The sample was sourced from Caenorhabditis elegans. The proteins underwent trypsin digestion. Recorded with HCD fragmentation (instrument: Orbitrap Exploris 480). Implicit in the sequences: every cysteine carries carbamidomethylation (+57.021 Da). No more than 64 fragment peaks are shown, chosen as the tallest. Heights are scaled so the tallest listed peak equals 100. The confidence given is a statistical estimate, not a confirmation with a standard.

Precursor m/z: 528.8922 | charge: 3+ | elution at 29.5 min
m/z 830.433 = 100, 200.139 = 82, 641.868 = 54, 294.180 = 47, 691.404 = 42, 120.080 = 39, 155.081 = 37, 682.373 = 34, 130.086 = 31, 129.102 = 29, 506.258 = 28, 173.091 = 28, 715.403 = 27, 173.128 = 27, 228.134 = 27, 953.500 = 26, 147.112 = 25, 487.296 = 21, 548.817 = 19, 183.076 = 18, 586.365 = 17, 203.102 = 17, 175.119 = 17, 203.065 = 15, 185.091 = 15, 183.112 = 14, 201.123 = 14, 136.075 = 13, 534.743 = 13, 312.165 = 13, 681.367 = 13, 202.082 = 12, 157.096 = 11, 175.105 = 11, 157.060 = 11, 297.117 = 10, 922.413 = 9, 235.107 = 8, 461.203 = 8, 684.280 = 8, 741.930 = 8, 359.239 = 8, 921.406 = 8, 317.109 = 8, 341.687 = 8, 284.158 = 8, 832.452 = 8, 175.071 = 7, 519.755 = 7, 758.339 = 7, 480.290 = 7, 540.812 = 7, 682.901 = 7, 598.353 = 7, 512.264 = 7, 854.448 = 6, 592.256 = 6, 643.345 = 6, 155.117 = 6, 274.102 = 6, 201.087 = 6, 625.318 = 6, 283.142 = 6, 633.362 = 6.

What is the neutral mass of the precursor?
Taking the proton mass 1.00728 off the m/z and then multiplying by 3 gives 1583.655 Da.

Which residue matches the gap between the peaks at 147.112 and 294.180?
The difference is 147.068, which corresponds to phenylalanine (F), residue mass 147.068.

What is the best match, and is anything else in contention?
- EANSDFYDHPDFK (99%)

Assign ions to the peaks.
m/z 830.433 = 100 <unassigned>, 200.139 = 82 <unassigned>, 641.868 = 54 <unassigned>, 294.180 = 47 <y2>, 691.404 = 42 <unassigned>, 120.080 = 39 <imm. F>, 155.081 = 37 <unassigned>, 682.373 = 34 <unassigned>, 130.086 = 31 <y1-NH3>, 129.102 = 29 <y1-H2O>, 506.258 = 28 <y4>, 173.091 = 28 <a2>, 715.403 = 27 <unassigned>, 173.128 = 27 <unassigned>, 228.134 = 27 <unassigned>, 953.500 = 26 <unassigned>, 147.112 = 25 <y1>, 487.296 = 21 <unassigned>, 548.817 = 19 <unassigned>, 183.076 = 18 <b2-H2O>, 586.365 = 17 <unassigned>, 203.102 = 17 <unassigned>, 175.119 = 17 <unassigned>, 203.065 = 15 <unassigned>, 185.091 = 15 <unassigned>, 183.112 = 14 <unassigned>, 201.123 = 14 <unassigned>, 136.075 = 13 <imm. Y>, 534.743 = 13 <y8++>, 312.165 = 13 <unassigned>, 681.367 = 13 <unassigned>, 202.082 = 12 <unassigned>, 157.096 = 11 <unassigned>, 175.105 = 11 <unassigned>, 157.060 = 11 <unassigned>, 297.117 = 10 <b3-H2O>, 922.413 = 9 <y7 M+1>, 235.107 = 8 <unassigned>, 461.203 = 8 <y7++>, 684.280 = 8 <y11-NH3++>, 741.930 = 8 <unassigned>, 359.239 = 8 <unassigned>, 921.406 = 8 <y7>, 317.109 = 8 <internal NSD>, 341.687 = 8 <unassigned>, 284.158 = 8 <unassigned>, 832.452 = 8 <unassigned>, 175.071 = 7 <unassigned>, 519.755 = 7 <unassigned>, 758.339 = 7 <y6>, 480.290 = 7 <unassigned>, 540.812 = 7 <unassigned>, 682.901 = 7 <unassigned>, 598.353 = 7 <unassigned>, 512.264 = 7 <unassigned>, 854.448 = 6 <unassigned>, 592.256 = 6 <y9++>, 643.345 = 6 <unassigned>, 155.117 = 6 <unassigned>, 274.102 = 6 <unassigned>, 201.087 = 6 <b2>, 625.318 = 6 <unassigned>, 283.142 = 6 <unassigned>, 633.362 = 6 <unassigned>.